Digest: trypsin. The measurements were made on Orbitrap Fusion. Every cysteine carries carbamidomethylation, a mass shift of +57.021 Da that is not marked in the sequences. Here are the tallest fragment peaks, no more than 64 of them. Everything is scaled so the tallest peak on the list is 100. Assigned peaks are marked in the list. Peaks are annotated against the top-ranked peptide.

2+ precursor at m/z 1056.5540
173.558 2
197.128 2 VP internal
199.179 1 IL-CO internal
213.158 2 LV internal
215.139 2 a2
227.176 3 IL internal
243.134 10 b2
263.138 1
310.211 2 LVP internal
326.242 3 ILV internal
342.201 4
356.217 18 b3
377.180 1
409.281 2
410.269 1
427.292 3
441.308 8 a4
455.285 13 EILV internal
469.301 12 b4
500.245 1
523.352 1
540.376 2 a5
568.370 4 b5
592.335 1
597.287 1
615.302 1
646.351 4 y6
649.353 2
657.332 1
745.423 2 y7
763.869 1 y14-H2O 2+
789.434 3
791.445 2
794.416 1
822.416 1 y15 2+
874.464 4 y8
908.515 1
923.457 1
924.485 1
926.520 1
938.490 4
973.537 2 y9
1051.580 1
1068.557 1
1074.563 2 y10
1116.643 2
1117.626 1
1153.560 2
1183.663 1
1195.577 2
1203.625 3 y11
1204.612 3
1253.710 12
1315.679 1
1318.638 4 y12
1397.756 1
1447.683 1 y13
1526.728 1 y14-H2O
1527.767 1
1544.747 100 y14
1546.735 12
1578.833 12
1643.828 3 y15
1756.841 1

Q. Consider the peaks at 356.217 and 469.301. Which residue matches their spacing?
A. The gap equals 113.084 and corresponds to leucine or isoleucine (L/I), which has a residue mass of 113.084.

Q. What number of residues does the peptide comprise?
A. 19 residues in total.

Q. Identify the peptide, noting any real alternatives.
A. LEILVPEDETVEVGTEIAR
How sure: firm
Close rivals: none in contention

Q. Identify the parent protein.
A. Dihydrolipoamide acetyltransferase component of pyruvate dehydrogenase complex (sucB, A0A2I1I2Z9), residues 57 to 75; number of other genes with the same peptide: 2.